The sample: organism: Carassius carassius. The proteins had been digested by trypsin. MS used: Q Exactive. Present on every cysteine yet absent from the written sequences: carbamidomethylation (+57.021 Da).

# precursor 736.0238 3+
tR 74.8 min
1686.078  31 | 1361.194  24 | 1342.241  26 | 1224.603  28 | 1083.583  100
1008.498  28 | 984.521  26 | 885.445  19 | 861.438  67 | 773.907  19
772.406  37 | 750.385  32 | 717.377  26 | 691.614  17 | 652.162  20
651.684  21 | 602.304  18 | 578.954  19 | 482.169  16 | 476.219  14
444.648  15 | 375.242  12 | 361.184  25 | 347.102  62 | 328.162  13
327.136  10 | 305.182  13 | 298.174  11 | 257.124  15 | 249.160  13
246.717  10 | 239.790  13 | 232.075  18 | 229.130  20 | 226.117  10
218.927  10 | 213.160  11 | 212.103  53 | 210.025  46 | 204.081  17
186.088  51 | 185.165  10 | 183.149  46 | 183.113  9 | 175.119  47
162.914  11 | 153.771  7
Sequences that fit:
  GGAAAQMDAPISQFSGLKDADR: 90%
Mods: none
Theoretical neutral mass: 2205.0484 Da
Error: +0.5 ppm
Cleavages seen: 9 of 21
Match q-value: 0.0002
Precursor neutral mass: 2205.050 Da
Order taken from the database: G1-A3, Q6-Q13, S15-G16, L17-K18, A20-D21
Interpreted peaks: y1 at 175.12; b3 at 186.09; a4 at 229.13; b4 at 257.12; internal PIS at 298.17; b5 at 328.16; y3 at 361.18; y4 at 476.22; y6 at 717.38; y8 at 861.44; y9 at 1008.50